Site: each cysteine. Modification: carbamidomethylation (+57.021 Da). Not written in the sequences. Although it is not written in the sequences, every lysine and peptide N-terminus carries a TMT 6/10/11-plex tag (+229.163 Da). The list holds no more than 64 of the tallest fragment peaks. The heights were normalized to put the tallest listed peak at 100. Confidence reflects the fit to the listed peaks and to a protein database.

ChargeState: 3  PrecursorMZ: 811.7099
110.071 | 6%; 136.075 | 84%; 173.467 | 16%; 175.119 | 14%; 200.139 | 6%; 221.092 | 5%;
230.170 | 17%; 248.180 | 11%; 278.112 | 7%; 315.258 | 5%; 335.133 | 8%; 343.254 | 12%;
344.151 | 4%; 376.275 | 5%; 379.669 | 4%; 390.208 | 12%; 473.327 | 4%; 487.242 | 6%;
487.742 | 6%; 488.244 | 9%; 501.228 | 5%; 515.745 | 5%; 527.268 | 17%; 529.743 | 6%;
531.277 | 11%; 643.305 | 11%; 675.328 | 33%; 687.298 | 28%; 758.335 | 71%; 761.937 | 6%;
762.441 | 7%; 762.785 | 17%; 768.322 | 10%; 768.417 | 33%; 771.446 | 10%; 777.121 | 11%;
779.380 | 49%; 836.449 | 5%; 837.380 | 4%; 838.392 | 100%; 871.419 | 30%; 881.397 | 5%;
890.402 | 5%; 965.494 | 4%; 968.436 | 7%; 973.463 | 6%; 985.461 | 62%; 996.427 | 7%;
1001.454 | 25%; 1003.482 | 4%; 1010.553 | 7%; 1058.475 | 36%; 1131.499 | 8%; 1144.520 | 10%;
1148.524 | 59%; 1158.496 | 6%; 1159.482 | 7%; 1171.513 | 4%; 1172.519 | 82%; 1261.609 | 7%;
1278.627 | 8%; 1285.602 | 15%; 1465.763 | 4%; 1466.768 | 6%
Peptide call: WDSGYYGNIYNIACHSQR (confident)
Mods: only the fixed ones | Elemental formula: C105[13C]4H154N29[15N]O32S | Calculated monoisotopic mass: 2432.1171 Da | Precursor mass error: -3.8 ppm | Matched intensity: 70% | Bonds covered: 14 of 17 | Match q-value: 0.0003 | Species: Chaetomium thermophilum | Measured neutral mass: 2432.108 Da | Stretches of unproven order: W1-D2, S3-G4, S16-Q17
Peak identities:
110.071 | 6% (imm H); 136.075 | 84% (imm Y); 173.467 | 16% (unknown); 175.119 | 14% (y1); 200.139 | 6% (unknown); 221.092 | 5% (internal-GY);
230.170 | 17% (intact tag); 248.180 | 11% (unknown); 278.112 | 7% (internal-YN); 315.258 | 5% (unknown); 335.133 | 8% (internal-YGN); 343.254 | 12% (unknown);
344.151 | 4% (y5++); 376.275 | 5% (unknown); 379.669 | 4% (y6++); 390.208 | 12% (y3); 473.327 | 4% (unknown); 487.242 | 6% (unknown);
487.742 | 6% (unknown); 488.244 | 9% (unknown); 501.228 | 5% (unknown); 515.745 | 5% (unknown); 527.268 | 17% (y4); 529.743 | 6% (unknown);
531.277 | 11% (b2); 643.305 | 11% (unknown); 675.328 | 33% (b4); 687.298 | 28% (y5); 758.335 | 71% (y6); 761.937 | 6% (unknown);
762.441 | 7% (unknown); 762.785 | 17% (unknown); 768.322 | 10% (unknown); 768.417 | 33% (unknown); 771.446 | 10% (unknown); 777.121 | 11% (unknown);
779.380 | 49% (unknown); 836.449 | 5% (unknown); 837.380 | 4% (unknown); 838.392 | 100% (b5); 871.419 | 30% (y7); 881.397 | 5% (unknown);
890.402 | 5% (unknown); 965.494 | 4% (unknown); 968.436 | 7% (y8-NH3); 973.463 | 6% (a6); 985.461 | 62% (y8); 996.427 | 7% (unknown);
1001.454 | 25% (b6); 1003.482 | 4% (unknown); 1010.553 | 7% (unknown); 1058.475 | 36% (b7); 1131.499 | 8% (y9-NH3); 1144.520 | 10% (a8);
1148.524 | 59% (y9); 1158.496 | 6% (unknown); 1159.482 | 7% (unknown); 1171.513 | 4% (unknown); 1172.519 | 82% (b8); 1261.609 | 7% (y10);
1278.627 | 8% (unknown); 1285.602 | 15% (b9); 1465.763 | 4% (unknown); 1466.768 | 6% (unknown)

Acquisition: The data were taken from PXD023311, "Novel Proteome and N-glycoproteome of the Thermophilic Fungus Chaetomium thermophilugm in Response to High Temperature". The biological material was derived from Thermochaetoides thermophila. Sample conditions: strain: CGMCC 3.17990; material: mycelium; medium: CCM medium; time: 3 days growth; temperature: 30, 50 and 55 °C mixed in one TMT set; fraction: 18. Proteolytic enzyme: trypsin. Precursors were fragmented using HCD; instrument: Q Exactive Plus.